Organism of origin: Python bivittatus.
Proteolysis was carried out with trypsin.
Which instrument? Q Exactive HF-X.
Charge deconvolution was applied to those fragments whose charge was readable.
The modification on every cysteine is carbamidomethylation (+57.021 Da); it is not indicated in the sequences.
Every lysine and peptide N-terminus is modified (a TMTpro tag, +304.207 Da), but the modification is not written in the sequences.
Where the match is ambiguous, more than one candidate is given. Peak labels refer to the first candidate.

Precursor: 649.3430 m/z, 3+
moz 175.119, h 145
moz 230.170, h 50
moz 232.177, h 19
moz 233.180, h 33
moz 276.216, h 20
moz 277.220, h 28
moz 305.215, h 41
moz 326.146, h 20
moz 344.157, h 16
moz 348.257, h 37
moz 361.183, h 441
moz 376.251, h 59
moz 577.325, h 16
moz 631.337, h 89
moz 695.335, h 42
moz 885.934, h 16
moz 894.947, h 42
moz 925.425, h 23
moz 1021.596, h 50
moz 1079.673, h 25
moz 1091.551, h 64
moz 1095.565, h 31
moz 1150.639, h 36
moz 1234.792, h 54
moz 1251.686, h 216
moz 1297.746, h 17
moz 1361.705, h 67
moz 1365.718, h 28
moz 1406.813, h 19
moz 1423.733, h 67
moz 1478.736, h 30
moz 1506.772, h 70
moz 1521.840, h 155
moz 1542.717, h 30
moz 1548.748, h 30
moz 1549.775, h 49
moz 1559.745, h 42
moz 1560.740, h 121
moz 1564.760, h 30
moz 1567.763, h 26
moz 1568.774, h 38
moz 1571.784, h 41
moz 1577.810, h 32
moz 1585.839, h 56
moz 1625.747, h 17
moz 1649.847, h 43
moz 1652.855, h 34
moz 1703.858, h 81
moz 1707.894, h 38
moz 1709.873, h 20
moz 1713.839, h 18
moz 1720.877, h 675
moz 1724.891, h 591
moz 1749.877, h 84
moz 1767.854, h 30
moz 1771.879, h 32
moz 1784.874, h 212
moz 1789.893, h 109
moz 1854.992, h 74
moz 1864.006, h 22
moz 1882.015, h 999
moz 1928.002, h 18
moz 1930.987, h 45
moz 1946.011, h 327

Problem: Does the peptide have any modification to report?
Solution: Yes, it has oxidation on M2.

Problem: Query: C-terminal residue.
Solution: Residue: arginine (R).

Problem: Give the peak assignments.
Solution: {"175.119": "y(1)", "305.215": "tag ion", "344.157": "y(3)-NH3", "348.257": "a(1)", "361.183": "y(3)", "376.251": "b(1)", "631.337": "b(4)-CH4SO", "695.335": "b(4)", "925.425": "b(6)", "1021.596": "y(6)", "1150.639": "y(7)", "1251.686": "y(8)", "1406.813": "b(8)-CH4SO", "1423.733": "y(10)", "1506.772": "y(11)-CH4SO", "1521.840": "b(9)-CH4SO", "1585.839": "b(9)", "1707.894": "b(11)-CH4SO", "1946.011": "prec"}

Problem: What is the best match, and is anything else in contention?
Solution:
1. AM(ox)GDTEIKDGER: 0.99

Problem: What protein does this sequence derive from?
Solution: Coatomer subunit beta' (COPB2, A0A9F3W323), residues 329 to 340.

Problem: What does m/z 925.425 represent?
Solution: Identity of m/z 925.425: b(6) - the first 6 residues (AMGDTE), charge 1+.